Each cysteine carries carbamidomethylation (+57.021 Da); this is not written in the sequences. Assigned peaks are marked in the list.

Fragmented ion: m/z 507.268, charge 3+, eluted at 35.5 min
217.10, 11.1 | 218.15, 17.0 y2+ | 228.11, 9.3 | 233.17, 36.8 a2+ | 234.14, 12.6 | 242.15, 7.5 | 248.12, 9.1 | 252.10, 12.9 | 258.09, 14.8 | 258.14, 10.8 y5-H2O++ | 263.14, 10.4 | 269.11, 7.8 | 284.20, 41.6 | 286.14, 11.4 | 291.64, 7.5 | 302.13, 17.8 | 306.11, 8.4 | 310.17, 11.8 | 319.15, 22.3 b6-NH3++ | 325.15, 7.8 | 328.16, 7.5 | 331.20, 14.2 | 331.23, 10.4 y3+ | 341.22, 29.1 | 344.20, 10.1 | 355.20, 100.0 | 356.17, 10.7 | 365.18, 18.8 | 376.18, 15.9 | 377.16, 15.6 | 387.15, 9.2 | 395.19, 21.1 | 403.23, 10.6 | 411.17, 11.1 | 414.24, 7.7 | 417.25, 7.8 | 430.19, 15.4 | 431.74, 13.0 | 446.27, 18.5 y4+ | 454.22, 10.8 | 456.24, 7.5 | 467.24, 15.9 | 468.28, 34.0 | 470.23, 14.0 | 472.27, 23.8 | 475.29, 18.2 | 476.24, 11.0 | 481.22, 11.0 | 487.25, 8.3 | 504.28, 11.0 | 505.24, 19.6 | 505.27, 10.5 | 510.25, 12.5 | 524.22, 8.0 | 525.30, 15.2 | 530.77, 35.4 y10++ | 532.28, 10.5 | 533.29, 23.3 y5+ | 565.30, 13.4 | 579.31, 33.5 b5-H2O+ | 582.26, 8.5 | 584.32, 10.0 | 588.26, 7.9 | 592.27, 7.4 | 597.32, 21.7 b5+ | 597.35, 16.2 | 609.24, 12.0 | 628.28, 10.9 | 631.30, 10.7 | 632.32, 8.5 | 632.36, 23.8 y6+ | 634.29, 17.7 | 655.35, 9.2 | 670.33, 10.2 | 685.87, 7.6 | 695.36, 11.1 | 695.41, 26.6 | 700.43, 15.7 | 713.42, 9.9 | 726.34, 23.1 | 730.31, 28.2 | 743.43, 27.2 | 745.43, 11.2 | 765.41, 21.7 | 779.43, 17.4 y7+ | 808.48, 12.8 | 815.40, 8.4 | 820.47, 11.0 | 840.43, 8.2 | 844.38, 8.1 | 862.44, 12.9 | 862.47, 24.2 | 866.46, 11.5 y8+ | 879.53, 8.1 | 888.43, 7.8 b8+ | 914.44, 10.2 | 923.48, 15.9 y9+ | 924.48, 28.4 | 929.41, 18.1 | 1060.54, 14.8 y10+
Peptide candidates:
- FIAQHGSFVSDLAK (prob. 99%)
Modified residues: none
Molecular formula: C70H106N18O20
Bonds covered: 9 of 13
Measured neutral mass: 1518.782 Da

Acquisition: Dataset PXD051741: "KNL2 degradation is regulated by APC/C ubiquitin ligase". Taxon: Arabidopsis thaliana. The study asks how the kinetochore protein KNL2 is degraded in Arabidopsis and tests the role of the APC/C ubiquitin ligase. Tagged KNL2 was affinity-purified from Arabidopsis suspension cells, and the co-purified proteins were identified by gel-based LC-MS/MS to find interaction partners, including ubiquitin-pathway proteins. Sample details: extract: IgG bead affinity purification, in-gel tryptic digest. Cleaved with trypsin. Spectrometer: maXis.